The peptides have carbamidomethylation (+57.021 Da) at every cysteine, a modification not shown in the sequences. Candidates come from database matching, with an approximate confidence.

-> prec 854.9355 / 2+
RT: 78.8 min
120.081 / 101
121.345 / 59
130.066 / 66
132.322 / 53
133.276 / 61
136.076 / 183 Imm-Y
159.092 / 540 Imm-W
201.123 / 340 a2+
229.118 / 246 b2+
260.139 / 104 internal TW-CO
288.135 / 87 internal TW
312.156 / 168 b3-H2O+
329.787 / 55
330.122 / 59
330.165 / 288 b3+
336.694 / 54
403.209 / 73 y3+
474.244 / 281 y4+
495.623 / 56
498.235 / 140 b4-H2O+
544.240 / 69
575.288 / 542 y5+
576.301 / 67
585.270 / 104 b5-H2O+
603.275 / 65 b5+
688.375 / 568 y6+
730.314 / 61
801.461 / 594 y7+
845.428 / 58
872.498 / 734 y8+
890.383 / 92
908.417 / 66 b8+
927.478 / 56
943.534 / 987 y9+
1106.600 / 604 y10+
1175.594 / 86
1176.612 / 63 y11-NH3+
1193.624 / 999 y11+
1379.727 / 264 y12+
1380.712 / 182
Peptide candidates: {"DLTWSYAALLTANNR": 0.99}
Modified residues: none; Chemical formula: C76H117N21O24; Calculated mass: 1707.8580 Da; Precursor error: -0.9 ppm; Bond coverage: 11 of 14; From protein: Glucoamylase (glaA, P36914); Measured neutral mass: 1707.856 Da; Stretches of unproven order: D1-L2, N13-R15

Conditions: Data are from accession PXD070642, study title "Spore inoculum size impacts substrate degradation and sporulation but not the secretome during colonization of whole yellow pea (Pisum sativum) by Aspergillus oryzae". Species in the dataset: Lathyrus oleraceus and Aspergillus oryzae RIB40. Sample conditions: material: aqueous extract of colonized pea; time: 7 days; medium: whole yellow pea (solid-state fermentation). The protease used was trypsin. Acquired on Orbitrap Exploris 480.